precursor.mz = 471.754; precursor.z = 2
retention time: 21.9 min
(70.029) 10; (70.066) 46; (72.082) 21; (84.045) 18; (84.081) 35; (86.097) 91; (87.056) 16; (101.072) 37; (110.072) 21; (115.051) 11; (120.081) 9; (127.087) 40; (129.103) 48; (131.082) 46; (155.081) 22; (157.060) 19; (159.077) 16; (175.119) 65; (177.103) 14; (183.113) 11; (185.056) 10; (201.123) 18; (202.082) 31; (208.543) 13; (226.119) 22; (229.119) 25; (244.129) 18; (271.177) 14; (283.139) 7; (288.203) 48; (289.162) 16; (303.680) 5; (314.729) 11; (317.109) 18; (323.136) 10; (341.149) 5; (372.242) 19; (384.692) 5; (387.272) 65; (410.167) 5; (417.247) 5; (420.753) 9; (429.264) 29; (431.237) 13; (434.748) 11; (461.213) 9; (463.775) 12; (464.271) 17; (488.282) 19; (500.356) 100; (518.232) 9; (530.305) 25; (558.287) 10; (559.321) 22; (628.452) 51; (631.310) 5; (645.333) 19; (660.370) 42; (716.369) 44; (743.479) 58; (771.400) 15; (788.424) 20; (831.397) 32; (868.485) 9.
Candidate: GPQTAAELR
Posterior probability: 99%
Modifications: none | Theoretical neutral mass: 941.4930 Da | Intensity explained: 36% | Neutral mass: 941.493 Da
Fragment matches: y1 = 175.119 | y2 = 288.203 | y3 = 417.247 | y4 = 488.282 | y5 = 559.321 | y6 = 660.370 | y7 = 788.424 | b2 = 155.081 | b3 = 283.139 | y2-17 = 271.177 | y7-17 = 771.400 | a2 = 127.087 | int(TAA-18) = 226.119 | int(TAA) = 244.129 | imm. P = 70.066 | imm. E-18 = 84.045 | imm. L/I = 86.097 | imm. Q = 101.072

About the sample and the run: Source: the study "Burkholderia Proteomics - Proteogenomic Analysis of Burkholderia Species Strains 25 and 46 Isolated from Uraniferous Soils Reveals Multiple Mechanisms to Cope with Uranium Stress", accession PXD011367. Biological source: Burkholderia sp. H5.7(2011). Cell pellets lysed in SDS buffer with freeze-thaw and bead beating; SDS-PAGE lanes cut into four sections, in-gel trypsin digestion; nanoLC C18 60 min gradient, Q Exactive HF data-dependent MS/MS; three technical replicates. Digest: trypsin.